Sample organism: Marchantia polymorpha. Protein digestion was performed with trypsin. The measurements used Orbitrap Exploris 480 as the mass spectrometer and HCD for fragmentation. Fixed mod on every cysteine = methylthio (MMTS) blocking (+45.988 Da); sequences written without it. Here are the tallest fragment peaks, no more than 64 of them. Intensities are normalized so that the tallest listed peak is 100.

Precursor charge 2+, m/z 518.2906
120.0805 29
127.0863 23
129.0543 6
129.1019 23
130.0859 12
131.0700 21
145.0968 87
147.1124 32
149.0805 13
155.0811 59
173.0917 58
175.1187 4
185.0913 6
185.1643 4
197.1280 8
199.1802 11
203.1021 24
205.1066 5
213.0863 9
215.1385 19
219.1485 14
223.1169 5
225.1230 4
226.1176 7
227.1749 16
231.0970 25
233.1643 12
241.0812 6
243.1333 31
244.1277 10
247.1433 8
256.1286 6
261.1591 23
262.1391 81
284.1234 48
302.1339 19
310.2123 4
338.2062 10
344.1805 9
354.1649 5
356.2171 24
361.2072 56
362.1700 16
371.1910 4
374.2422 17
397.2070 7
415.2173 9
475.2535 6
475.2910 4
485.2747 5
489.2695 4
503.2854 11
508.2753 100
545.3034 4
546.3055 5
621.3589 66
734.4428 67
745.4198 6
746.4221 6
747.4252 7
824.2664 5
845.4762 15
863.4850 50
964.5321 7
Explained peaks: 147.1124 (y1 +K), 262.1391 (y2 +D), 361.2072 (y3 +V), 508.2753 (y4 +F), 621.3589 (y5 +I), 734.4428 (y6 +L), 863.4850 (y7 +E), 964.5321 (y8 +T), 173.0917 (b2 +AT), 302.1339 (b3 +E), 415.2173 (b4 +L), 129.1019 (y1-H2O), 130.0859 (y1-NH3), 244.1277 (y2-H2O), 344.1805 (y3-NH3), 845.4762 (y7-H2O), 155.0811 (b2-H2O), 284.1234 (b3-H2O), 397.2070 (b4-H2O), 145.0968 (a2), 199.1802 (int. LI-CO), 203.1021 (int. TE-CO), 213.0863 (int. TE-H2O), 215.1385 (int. EL-CO), 219.1485 (int. FV-CO), 225.1230 (int. EL-H2O), 227.1749 (int. LI), 231.0970 (int. TE), 233.1643 (int. IF-CO), 243.1333 (int. EL), 247.1433 (int. FV), 261.1591 (int. IF), 338.2062 (int. ELI-H2O), 356.2171 (int. ELI), 362.1700 (int. FVD), 374.2422 (int. LIF), 475.2535 (int. IFVD), 503.2854 (int. ELIF), 120.0805 (immonium F)
Rank 1: ATELIFVDK
Match confidence: confident, 99%
Modifications: none
Molecular formula: C48H78N10O15
Mass error: +1.8 ppm
Share of listed intensity explained: 87%
Backbone bonds with an ion: 8 of 8
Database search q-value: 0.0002
Taxon: Marchantia polymorpha